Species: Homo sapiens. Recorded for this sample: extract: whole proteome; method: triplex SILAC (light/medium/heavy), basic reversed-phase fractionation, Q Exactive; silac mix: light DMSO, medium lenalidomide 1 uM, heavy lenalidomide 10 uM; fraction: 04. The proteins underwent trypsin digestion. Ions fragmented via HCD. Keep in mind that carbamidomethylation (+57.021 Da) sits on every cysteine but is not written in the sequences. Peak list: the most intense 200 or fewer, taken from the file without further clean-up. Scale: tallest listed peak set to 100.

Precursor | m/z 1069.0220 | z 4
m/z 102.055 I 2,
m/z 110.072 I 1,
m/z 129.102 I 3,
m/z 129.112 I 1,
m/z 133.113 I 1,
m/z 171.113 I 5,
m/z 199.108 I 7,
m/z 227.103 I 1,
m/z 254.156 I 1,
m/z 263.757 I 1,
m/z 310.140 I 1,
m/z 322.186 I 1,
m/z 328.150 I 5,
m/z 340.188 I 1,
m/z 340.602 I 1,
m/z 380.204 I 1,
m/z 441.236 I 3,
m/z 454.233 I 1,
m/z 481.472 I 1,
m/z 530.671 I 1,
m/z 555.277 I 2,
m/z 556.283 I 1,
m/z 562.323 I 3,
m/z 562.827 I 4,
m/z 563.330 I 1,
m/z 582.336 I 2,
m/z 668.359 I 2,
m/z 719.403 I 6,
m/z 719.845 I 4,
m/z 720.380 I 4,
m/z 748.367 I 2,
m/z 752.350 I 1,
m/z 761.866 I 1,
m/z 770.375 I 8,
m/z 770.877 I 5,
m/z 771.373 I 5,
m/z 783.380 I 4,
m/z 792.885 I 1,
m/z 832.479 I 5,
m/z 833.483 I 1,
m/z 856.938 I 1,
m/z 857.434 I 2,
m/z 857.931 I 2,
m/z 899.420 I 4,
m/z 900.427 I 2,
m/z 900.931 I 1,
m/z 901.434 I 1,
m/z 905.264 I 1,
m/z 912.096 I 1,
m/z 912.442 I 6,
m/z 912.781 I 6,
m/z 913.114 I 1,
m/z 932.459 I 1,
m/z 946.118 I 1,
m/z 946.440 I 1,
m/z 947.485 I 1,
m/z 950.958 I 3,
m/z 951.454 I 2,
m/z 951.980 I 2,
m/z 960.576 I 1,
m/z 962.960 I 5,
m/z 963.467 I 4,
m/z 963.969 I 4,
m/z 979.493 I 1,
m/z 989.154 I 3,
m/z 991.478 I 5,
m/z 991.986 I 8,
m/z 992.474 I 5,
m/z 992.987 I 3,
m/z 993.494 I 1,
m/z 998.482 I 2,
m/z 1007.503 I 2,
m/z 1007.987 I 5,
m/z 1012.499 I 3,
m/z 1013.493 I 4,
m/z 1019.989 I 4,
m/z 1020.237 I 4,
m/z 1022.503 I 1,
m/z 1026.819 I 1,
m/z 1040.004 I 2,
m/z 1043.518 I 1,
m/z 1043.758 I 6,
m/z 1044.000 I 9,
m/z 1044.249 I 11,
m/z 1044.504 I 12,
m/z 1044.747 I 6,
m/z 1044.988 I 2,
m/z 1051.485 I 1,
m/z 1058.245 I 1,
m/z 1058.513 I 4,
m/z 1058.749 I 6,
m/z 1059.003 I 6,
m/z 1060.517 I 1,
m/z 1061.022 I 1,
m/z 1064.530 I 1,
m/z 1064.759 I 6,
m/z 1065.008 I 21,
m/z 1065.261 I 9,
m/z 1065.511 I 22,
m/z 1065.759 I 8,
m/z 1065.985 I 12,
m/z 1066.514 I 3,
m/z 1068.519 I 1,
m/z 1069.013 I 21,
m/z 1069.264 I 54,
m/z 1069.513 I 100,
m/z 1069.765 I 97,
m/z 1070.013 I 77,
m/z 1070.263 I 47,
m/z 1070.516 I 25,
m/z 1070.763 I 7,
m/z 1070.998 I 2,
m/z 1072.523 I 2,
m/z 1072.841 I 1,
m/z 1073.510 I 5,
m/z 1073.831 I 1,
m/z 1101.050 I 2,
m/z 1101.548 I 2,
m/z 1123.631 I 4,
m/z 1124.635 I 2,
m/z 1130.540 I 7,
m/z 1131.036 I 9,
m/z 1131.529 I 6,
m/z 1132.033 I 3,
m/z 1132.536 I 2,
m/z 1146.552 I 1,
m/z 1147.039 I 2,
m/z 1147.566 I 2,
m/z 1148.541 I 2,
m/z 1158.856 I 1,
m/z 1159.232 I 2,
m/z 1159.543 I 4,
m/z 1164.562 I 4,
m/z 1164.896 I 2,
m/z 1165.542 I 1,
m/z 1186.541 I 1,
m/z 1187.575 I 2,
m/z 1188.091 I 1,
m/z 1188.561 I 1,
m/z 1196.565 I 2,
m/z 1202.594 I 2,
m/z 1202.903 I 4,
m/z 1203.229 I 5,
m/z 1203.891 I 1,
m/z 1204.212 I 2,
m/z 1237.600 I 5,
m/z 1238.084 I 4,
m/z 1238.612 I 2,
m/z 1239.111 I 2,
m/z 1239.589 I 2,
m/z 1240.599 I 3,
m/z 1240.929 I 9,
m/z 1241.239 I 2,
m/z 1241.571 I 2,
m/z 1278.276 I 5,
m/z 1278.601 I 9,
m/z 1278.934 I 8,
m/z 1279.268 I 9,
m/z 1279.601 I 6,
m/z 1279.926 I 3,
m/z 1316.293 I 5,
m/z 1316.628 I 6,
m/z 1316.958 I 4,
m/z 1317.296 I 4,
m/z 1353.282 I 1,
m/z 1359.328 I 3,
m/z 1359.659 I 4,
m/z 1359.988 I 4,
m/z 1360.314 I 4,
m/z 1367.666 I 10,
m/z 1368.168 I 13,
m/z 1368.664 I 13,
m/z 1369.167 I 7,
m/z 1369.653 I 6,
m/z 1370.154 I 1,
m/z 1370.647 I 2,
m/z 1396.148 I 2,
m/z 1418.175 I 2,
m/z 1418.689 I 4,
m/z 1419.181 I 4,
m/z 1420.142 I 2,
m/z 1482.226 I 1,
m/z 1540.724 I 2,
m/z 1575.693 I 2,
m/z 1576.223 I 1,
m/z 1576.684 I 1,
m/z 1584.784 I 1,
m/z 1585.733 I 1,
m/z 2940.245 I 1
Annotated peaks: y2 +FR (322.186), y4 +FI (582.336), y5 +H (719.403), y6 +L (832.479), y7 +K (960.576), y8 +Y (1123.631), y8(2+) (562.323), y12 (1584.784), y12(2+) (792.885), y13(2+) +K (856.938), y15(2+) +PD (962.960), y16(2+) +G (991.478), y17(2+) +F (1065.008), y18(2+) +M (1130.540), y20(2+) +TI (1237.600), y22(2+) +PY (1367.666), y22(3+) (912.096), y23(2+) +T (1418.175), y24(2+) +K (1482.226), y25(3+) +D (1026.819), y26(3+) +H (1072.523), y29(3+) +DQF (1202.594), y31(3+) +NL (1278.276), y34(4+) +PEL (1043.758), b2 +TP (199.108), b3 +E (328.150), b4 +L (441.236), b5 +N (555.277), b6 +L (668.359), b7 +D (783.380), b9 +QF (1058.513), b12(2+) +HDK (719.845), b13(2+) +T (770.375), b16(2+) +PYT (950.958), b17(2+) +I (1007.503), b19(2+) +MF (1146.552), b27(2+) (1575.693), b3-H2O (310.140), b13-NH3(2+) (761.866), b17-H2O(2+) (998.482), a2 (171.113), prec-H2O(4+) (1064.530), prec-NH3(4+) (1064.759), prec(4+) (1069.013), internal PE (227.103), internal PEL (340.188), Imm-E (102.055), Imm-H (110.072), Imm-R (129.112), b5 13C (556.283), y8(2+) 13C (562.827), y8(2+) 13C2 (563.330), b13(2+) 13C (770.877), b13(2+) 13C2 (771.373), y6 13C (833.483), y13(2+) 13C (857.434), y13(2+) 13C2 (857.931), b16(2+) 13C (951.454), y15(2+) 13C (963.467), y15(2+) 13C2 (963.969), y16(2+) 13C (991.986), y34(4+) 13C (1044.000), y34(4+) 13C2 (1044.249), y34(4+) 13C3 (1044.504), y17(2+) 13C (1065.511), prec(4+) 13C (1069.264), prec(4+) 13C2 (1069.513), prec(4+) 13C3 (1069.765), y8 13C (1124.635), y18(2+) 13C (1131.036), y18(2+) 13C2 (1131.529), y18(2+) 13C3 (1132.033), y31(3+) 13C (1278.601), y31(3+) 13C2 (1278.934), y31(3+) 13C3 (1279.268), y22(2+) 13C (1368.168), y22(2+) 13C2 (1368.664), y22(2+) 13C3 (1369.167)
Likeliest peptide: TPELNLDQFHDKTPYTIMFGPDKCGEDYKLHFIFR - very high
PTMs: only the fixed ones | Chemical formula: C196H286N48O56S2 | Calculated mass: 4272.0449 Da | Matched intensity: 58% | Bonds covered: 26 of 34 | From protein: Calnexin (CANX, P27824) | Protein positions: 171-205 | Species: Homo sapiens | Order taken from the database: Q8-F9, P14-Y15, P21-D22, C24-D27, F32-I33, F34-R35